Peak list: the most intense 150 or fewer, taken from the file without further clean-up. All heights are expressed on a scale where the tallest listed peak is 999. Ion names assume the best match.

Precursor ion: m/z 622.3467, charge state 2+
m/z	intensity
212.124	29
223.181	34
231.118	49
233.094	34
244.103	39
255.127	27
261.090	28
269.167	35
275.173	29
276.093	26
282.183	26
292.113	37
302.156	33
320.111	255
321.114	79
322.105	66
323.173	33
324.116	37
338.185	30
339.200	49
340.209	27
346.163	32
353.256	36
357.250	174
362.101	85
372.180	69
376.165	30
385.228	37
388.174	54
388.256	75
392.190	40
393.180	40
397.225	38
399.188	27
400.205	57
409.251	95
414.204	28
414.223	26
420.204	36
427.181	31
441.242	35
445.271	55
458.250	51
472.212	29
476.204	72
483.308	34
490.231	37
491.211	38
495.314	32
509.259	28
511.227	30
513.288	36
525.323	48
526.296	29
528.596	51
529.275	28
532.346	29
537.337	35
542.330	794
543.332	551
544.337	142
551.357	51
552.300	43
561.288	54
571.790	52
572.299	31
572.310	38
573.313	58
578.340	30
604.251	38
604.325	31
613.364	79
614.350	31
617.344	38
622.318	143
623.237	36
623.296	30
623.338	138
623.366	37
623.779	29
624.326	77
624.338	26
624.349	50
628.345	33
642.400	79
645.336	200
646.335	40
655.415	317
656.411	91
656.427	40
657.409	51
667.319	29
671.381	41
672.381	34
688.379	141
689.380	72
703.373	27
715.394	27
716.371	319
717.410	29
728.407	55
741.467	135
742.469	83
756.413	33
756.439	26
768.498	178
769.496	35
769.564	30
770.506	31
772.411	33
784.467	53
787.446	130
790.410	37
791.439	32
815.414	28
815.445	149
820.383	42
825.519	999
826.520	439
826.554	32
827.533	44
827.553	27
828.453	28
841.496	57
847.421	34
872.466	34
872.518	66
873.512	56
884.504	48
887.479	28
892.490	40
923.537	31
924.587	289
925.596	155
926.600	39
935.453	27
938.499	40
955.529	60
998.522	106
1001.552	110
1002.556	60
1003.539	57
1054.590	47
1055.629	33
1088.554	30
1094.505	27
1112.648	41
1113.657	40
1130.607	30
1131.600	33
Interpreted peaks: 275.17 (y3 +AGK), 388.26 (y4 +L), 542.33 (y6 +PG), 655.42 (y7 +L), 768.50 (y8 +L), 825.52 (y9 +G), 924.59 (y10 +V), 1055.63 (y11 +M), 1112.65 (y12 +G), 320.11 (b3 +MGM), 476.20 (b5 +VG), 292.11 (a3), 339.20 (int(PGLA)), 321.11 (b3 13C), 543.33 (y6 13C), 544.34 (y6 13C2), 769.50 (y8 13C), 770.51 (y8 13C2), 826.52 (y9 13C), 925.60 (y10 13C), 926.60 (y10 13C2), 1113.66 (y12 13C)
Best match: MGMVGLLPGLAGK (prob. 99%)
Mods: none | Chemical formula: C55H98N14O14S2 | Error: -3.2 ppm | Matched intensity: 42% | Backbone bonds with an ion: 9 of 12 | Cleavage: one end was not made by the enzyme

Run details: Taxonomy: Adineta vaga. Protein digestion was performed with trypsin. The mass spectrometer was timsTOF Pro.